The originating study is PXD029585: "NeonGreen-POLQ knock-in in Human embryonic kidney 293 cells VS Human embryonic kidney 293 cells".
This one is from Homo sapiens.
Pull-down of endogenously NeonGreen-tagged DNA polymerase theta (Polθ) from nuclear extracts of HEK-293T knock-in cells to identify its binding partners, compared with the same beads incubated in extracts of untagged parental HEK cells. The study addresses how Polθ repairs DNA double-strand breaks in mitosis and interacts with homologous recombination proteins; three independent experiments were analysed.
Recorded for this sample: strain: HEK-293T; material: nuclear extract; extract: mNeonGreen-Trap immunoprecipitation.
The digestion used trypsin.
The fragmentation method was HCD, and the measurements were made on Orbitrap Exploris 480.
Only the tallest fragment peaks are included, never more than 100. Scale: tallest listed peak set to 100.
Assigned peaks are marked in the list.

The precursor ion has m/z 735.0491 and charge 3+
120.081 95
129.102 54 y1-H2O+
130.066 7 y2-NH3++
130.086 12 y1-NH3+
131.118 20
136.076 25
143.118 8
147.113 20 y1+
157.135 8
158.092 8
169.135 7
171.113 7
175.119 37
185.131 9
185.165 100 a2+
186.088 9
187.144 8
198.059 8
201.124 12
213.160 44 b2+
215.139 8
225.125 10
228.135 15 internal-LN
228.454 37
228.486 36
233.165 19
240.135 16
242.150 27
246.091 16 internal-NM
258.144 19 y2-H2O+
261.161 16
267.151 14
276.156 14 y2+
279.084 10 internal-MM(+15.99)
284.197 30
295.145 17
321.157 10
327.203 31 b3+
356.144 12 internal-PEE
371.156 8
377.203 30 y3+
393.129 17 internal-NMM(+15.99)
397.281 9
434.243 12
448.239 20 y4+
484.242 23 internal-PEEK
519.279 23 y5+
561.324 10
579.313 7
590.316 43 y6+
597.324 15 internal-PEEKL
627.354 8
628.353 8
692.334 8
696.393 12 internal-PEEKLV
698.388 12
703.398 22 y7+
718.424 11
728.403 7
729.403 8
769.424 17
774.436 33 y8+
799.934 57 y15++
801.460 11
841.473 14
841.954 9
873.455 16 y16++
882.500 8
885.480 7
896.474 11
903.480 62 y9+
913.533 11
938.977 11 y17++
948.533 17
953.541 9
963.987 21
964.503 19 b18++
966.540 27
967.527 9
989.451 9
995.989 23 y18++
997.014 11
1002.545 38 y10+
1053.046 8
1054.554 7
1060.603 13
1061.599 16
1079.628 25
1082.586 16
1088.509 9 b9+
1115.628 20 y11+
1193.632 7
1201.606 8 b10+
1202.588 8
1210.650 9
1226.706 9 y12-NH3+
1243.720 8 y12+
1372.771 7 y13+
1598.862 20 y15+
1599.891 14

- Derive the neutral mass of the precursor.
  That works out to 2202.125 Da: (m/z − 1.00728) × 3.

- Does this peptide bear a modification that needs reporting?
  Yes, as follows: oxidation on M5.

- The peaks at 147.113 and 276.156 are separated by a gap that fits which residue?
  The match is glutamate (E): gap 129.043, residue mass 129.043.

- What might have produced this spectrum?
  VLNMM(+15.99)PEEKLVEALAAATEK [good]

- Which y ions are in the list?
  y1, y2, y3, y4, y5, y6, y7, y8, y9, y10, y11, y12, y13, y15, y16, y17 and y18.

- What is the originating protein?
  Tudor-interacting repair regulator protein (NUDT16L1, Q9BRJ7), residues 179 to 198.

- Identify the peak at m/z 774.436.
  The ion at m/z 774.436 is y8+, corresponding to the last 8 residues (ALAAATEK), charge 1+.

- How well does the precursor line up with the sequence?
  That is an error of -1.0 ppm, since the calculated m/z is 735.0498.